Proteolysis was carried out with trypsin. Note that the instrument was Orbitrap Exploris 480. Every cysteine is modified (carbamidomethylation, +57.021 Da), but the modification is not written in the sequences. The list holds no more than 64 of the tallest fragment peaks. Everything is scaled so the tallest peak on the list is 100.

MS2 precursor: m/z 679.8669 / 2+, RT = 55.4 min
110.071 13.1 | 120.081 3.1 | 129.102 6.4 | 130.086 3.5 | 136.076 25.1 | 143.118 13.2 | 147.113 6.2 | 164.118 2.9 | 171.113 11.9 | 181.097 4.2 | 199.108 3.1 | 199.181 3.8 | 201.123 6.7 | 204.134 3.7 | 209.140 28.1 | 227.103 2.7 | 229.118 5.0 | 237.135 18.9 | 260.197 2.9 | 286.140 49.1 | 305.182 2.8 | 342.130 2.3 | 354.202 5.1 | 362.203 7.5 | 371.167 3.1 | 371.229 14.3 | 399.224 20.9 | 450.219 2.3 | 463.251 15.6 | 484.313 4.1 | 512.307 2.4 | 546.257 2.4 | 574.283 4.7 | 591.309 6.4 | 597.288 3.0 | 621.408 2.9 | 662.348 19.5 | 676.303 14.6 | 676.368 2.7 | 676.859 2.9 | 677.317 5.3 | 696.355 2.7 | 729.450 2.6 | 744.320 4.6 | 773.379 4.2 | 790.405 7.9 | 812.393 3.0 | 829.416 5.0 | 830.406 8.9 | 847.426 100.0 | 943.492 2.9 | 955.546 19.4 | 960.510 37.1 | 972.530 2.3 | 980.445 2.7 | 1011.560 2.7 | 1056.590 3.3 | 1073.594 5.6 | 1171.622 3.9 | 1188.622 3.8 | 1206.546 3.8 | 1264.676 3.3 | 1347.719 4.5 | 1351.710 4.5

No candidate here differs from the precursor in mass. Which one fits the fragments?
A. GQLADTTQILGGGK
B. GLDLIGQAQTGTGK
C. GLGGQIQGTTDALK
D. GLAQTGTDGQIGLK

Answer: B (GLDLIGQAQTGTGK). For the b and y ions, the match counts are 2 for A, 16 for B, 4 for C and 4 for D.

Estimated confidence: 0.99
Assigned peaks:
mz,ion
147.113,y1
204.134,y2
305.182,y3
362.203,y4
463.251,y5
591.309,y6
662.348,y7
790.405,y8
847.426,y9
960.510,y10
1073.594,y11
1188.622,y12
171.113,b2
286.140,b3
399.224,b4
512.307,b5
129.102,y1-H2O
130.086,y1-NH3
574.283,y6-NH3
773.379,y8-NH3
829.416,y9-H2O
830.406,y9-NH3
943.492,y10-NH3
143.118,a2
371.229,a4
484.313,a5
201.123,internal LD-CO
229.118,internal LD